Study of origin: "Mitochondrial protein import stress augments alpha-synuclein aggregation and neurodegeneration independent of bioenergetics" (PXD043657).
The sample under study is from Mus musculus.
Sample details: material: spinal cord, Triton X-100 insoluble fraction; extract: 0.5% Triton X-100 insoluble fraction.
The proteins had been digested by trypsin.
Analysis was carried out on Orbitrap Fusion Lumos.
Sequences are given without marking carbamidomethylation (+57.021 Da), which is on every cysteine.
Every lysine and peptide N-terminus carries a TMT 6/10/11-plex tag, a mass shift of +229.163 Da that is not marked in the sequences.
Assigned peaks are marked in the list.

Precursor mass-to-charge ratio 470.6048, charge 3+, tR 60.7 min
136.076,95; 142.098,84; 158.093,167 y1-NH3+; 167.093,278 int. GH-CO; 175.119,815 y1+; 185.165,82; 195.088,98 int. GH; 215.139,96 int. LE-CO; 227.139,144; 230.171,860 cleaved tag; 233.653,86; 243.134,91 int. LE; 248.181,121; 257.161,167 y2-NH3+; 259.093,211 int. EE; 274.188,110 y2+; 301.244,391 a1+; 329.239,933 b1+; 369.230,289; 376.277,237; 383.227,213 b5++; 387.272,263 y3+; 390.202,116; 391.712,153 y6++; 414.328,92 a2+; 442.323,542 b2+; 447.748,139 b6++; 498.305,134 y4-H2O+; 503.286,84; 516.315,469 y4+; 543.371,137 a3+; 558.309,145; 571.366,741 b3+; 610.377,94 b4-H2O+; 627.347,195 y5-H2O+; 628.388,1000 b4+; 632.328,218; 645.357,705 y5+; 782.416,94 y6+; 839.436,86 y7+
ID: VLEGHEELVR (prob. 0.99)
Molecular formula: C59[13C]4H105N16[15N]O19 | Precursor error: +3.4 ppm | Backbone bonds with an ion: 9 of 9 | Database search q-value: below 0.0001 | Neutral mass: 1408.793 Da | Order not shown by the fragments: none